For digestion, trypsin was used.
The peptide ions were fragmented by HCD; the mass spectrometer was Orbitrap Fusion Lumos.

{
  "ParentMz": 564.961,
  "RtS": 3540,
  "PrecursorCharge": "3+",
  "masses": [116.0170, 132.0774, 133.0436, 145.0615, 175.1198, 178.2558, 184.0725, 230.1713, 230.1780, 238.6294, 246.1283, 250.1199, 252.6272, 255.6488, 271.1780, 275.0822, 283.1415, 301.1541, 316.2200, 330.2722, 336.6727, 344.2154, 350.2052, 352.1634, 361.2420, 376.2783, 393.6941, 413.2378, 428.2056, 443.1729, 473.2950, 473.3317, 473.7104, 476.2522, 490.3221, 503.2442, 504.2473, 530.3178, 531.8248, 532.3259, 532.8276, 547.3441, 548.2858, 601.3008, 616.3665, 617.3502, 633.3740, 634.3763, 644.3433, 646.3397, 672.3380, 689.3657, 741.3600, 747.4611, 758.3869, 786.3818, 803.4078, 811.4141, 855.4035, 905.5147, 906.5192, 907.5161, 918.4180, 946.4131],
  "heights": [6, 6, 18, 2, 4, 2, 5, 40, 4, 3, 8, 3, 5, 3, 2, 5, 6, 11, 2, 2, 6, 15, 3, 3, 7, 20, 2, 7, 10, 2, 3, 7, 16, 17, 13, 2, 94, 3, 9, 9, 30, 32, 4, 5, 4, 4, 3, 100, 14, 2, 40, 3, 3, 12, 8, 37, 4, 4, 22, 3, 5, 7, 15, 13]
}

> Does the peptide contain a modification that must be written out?
Yes. What should be reported: a TMT 6/10/11-plex tag on the N-terminus, carbamidomethylation on C2, carbamidomethylation on C6 and a TMT 6/10/11-plex tag on K11.

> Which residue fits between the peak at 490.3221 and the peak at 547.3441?
The residue matching the gap of 57.0220 is glycine (G), residue mass 57.0215.

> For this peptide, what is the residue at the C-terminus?
Lysine [K].

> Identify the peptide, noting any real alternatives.
1. (tmt)-NC(cam)PANC(cam)ISGNK(tmt) (prob. 99%)

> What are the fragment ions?
376.2783 (y(1)) | 490.3221 (y(2)) | 547.3441 (y(3)) | 634.3763 (y(4)) | 747.4611 (y(5)) | 344.2154 (b(1)) | 504.2473 (b(2)) | 601.3008 (b(3)) | 672.3380 (b(4)) | 786.3818 (b(5)) | 946.4131 (b(6)) | 473.2950 (y(2)-NH3) | 530.3178 (y(3)-NH3) | 616.3665 (y(4)-H2O) | 617.3502 (y(4)-NH3) | 316.2200 (a(1)) | 476.2522 (a(2)) | 644.3433 (a(4)) | 758.3869 (a(5)) | 918.4180 (a(6)) | 145.0615 (internal SG) | 275.0822 (internal NC(cam)) | 283.1415 (internal PAN) | 443.1729 (internal C(cam)PAN) | 133.0436 (C(cam) immonium) | 230.1713 (intact tag)

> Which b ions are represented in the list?
b1, b2, b3, b4, b5 and b6.